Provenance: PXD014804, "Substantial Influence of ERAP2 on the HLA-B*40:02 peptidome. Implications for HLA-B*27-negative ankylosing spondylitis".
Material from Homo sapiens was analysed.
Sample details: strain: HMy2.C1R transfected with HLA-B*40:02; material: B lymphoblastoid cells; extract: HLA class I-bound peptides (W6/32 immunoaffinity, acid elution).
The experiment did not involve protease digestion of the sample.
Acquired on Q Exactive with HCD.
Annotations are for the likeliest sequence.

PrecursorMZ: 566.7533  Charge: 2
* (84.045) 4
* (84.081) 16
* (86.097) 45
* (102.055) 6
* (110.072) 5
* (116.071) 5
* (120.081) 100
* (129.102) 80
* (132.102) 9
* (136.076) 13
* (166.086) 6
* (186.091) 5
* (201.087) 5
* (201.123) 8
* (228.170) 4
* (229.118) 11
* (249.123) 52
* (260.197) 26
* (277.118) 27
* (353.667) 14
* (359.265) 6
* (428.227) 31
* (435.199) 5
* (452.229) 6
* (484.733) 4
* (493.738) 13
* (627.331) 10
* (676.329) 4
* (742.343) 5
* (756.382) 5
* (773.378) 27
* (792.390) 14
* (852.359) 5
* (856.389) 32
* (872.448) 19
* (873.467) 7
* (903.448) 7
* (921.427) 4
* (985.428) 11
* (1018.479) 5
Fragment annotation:
- y1+, 132.102
- y2+, 260.197
- y6+, 742.343
- y7+, 856.389
- y8+, 985.428
- b2+, 277.118
- y7-CH4SO+, 792.390
- y8-CH4SO+, 921.427
- a2+, 249.123
- immonium E-H2O, 84.045
- immonium K-NH3, 84.081
- immonium L/I, 86.097
- immonium E, 102.055
- immonium F, 120.081
- immonium Y, 136.076
Proposed peptides:
- FENDM[Oxidation]GYKL [99%]
Modified residues: oxidation on M5
Elemental formula: C50H73N11O17S
Calculated mass: 1131.4907 Da
Precursor error: +1.2 ppm
Bond coverage: 5 of 8
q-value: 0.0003
From protein: BLOC-3 complex member HPS1 (HPS1, Q92902)
Protein positions: 615-623
Taxon: Homo sapiens
Neutral mass: 1131.492 Da
Order taken from the database: D4-Y7